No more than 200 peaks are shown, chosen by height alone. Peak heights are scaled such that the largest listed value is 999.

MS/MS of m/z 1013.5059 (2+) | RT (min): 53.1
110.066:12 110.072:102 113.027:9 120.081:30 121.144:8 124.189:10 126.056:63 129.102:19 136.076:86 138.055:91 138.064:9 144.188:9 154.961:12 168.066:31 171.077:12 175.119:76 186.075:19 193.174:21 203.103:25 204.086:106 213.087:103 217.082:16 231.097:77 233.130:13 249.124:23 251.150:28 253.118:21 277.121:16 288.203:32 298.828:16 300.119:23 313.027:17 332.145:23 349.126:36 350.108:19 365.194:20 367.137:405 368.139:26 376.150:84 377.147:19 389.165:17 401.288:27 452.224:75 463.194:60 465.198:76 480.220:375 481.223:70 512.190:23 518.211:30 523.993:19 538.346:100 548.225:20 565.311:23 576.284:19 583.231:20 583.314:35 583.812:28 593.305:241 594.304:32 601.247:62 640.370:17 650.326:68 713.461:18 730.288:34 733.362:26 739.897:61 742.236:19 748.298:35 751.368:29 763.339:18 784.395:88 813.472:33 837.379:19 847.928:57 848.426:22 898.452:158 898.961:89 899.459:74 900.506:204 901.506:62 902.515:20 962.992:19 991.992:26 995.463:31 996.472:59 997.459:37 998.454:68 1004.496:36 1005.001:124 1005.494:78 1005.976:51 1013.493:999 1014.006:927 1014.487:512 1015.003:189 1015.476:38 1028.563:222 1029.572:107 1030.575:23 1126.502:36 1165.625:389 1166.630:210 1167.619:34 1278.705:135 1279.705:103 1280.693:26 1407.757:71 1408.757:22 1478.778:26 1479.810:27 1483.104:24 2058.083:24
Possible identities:
1. TETSEAEIHQSFQHLLR, almost certain
Modifications: none
Molecular formula: C87H136N26O30
Calculated mass: 2024.9916 Da
Precursor error: +2.8 ppm
Backbone bonds with an ion: 13 of 16
Stretches of unproven order: T1-E2, S4-E5, F12-Q13
Marked peaks: 175.119 (y1) | 288.203 (y2) | 401.288 (y3) | 538.346 (y4) | 813.472 (y6) | 900.506 (y7) | 1028.563 (y8) | 1165.625 (y9) | 583.314 (y9++) | 1278.705 (y10) | 1407.757 (y11) | 1478.778 (y12) | 739.897 (y12++) | 847.928 (y14++) | 898.452 (y15++) | 231.097 (b2) | 332.145 (b3) | 548.225 (b5) | 748.298 (b7) | 1126.502 (b10) | 213.087 (b2-H2O) | 601.247 (b6-H2O) | 730.288 (b7-H2O) | 203.103 (a2) | 1004.496 (prec-H2O++) | 217.082 (SE internal) | 251.150 (IH internal) | 389.165 (TSEA internal) | 110.072 (imm H) | 120.081 (imm F) | 583.812 (y9++ iso1) | 848.426 (y14++ iso1) | 898.961 (y15++ iso1) | 899.459 (y15++ iso2) | 901.506 (y7 iso1) | 902.515 (y7 iso2) | 1029.572 (y8 iso1) | 1030.575 (y8 iso2) | 1166.630 (y9 iso1) | 1279.705 (y10 iso1) | 1408.757 (y11 iso1)

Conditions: The sample was prepared from Homo sapiens. How were the ions fragmented? By HCD.